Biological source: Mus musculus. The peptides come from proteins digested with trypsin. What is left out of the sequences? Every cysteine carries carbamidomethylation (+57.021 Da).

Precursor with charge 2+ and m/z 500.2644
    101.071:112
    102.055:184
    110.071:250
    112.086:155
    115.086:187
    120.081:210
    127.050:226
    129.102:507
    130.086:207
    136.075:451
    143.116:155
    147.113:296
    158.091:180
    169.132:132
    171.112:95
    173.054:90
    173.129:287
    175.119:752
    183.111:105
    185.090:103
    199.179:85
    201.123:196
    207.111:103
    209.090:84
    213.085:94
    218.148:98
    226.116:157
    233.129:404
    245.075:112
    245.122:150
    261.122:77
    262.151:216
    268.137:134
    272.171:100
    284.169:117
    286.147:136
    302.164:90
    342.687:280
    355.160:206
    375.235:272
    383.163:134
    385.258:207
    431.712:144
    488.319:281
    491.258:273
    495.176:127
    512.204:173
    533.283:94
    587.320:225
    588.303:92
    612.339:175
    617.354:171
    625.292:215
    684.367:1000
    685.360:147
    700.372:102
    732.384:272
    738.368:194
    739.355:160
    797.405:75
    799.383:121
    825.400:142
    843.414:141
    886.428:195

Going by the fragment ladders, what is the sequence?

Charge 2+ and m/z 500.2644 put the neutral mass of the precursor at 998.514 Da.

y ladder, read from the C-terminal end, beginning with water plus a proton (19.018):
y1 175.119: +156.101 = R
y2 262.151: +87.032 = S
y3 375.235: +113.084 = L/I
y4 488.319: +113.084 = L/I
y5 617.354: +129.035 = E
y6 732.384: +115.030 = D
Step from the last y ion to MH+: 267.14 = a stretch of undetermined residues

b ladder (N-terminus first), start = proton (1.007):
b ion 268.137: +267.130 = a stretch of undetermined residues
b ion 383.163: +115.026 = D
b ion 512.204: +129.041 = E
b ion 625.292: +113.088 = L/I
b ion 738.368: +113.076 = L/I
b ion 825.400: +87.032 = S
What is left from the last b ion to MH+ less water: 156.11 = R

Result: <gap 267.130>DELLSR, incomplete where a mass is shown. Mass does not tell L from I, so L stands for either.

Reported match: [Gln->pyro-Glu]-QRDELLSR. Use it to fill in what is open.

The gap of 267.130 is [Gln->pyro-Glu]-QR, calculated 267.133.
The peptide's calculated mass is 998.515 Da.

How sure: secure
Peak identities: {"y1": 175.119, "y4": 488.319, "precursor-H2O²⁺": 491.258, "y6": 732.384, "y3": 375.235, "y2": 262.151, "b5": 625.292, "b6": 738.368, "immonium E": 102.055, "y1-NH3": 158.091, "b4": 512.204, "y5": 617.354, "immonium R-NH3": 112.086, "y2-NH3": 245.122, "b7": 825.400, "b2": 268.137, "b3": 383.163, "b4-NH3": 495.176, "immonium Q": 101.071, "a7": 797.405}